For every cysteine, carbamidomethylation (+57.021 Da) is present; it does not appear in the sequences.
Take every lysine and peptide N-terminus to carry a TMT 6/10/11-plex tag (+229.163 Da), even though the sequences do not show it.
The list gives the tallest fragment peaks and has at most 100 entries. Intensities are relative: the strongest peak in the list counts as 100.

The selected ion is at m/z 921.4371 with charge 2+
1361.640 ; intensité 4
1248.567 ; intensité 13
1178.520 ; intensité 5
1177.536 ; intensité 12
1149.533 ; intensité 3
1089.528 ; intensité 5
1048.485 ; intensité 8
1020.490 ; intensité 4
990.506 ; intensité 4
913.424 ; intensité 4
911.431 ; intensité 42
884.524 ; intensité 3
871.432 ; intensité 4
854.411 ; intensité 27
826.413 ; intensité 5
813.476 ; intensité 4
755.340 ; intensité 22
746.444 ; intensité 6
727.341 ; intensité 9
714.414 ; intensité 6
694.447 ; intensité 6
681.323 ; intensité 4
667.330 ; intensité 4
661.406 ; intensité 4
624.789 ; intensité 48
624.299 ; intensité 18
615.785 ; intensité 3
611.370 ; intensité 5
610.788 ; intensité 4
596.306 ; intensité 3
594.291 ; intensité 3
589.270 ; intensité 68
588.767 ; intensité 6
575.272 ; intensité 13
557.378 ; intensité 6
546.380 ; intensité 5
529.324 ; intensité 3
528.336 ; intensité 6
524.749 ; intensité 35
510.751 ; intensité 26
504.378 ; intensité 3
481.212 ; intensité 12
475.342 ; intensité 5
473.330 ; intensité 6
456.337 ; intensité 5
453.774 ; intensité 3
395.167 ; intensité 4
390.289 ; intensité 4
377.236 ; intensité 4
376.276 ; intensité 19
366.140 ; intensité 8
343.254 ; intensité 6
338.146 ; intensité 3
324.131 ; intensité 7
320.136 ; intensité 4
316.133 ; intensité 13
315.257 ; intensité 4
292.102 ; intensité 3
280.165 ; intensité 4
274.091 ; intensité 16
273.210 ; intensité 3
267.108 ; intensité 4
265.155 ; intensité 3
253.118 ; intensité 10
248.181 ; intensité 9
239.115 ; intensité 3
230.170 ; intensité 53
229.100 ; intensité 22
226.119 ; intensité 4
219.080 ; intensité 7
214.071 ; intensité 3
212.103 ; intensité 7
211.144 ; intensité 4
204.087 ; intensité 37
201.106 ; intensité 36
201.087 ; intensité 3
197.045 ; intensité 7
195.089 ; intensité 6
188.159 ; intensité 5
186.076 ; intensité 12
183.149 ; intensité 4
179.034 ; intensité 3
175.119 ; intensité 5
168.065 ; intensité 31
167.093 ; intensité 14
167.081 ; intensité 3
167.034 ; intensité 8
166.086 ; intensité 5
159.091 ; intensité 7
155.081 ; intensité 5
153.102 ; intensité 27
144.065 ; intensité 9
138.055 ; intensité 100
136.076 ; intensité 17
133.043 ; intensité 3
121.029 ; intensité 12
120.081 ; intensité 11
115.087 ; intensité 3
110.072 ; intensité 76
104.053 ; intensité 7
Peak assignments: y1 at 166.086, y2 at 253.118, y4 at 481.212, y5 at 594.291, b1 at 377.236, b3 at 624.299, b4 at 755.340, b5 at 854.411, b6 at 911.431, b7 at 1048.485, b7(2+) at 524.749, b8 at 1177.536, b8(2+) at 589.270, b9 at 1248.567, b9(2+) at 624.789, b10 at 1361.640, b10(2+) at 681.323, y8-H2O at 913.424, b9-H2O(2+) at 615.785, a3 at 596.306, a4 at 727.341, a5 at 826.413, a7 at 1020.490, a8 at 1149.533, int(PMS) at 316.133, int(HEA-H2O) at 320.136, int(GHE) at 324.131, int(HEA) at 338.146, int(GHEA) at 395.167, Imm-M at 104.053, Imm-H at 110.072, Imm-F at 120.081, Imm-C(cam) at 133.043, tag ion at 230.170
Candidate: FSCMVGHEALPMSF - 99%
Molecular formula: C79[13C]4H125N18[15N]O22S3; Monoisotopic mass: 1840.8513 Da; Explained intensity: 46%; Backbone bonds with an ion: 11 of 13; Stretches of unproven order: S2-C3, P11-M12

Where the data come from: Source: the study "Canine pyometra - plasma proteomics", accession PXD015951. Material from Canis lupus familiaris was analysed. Protease used: trypsin. Instrument | Q Exactive Plus.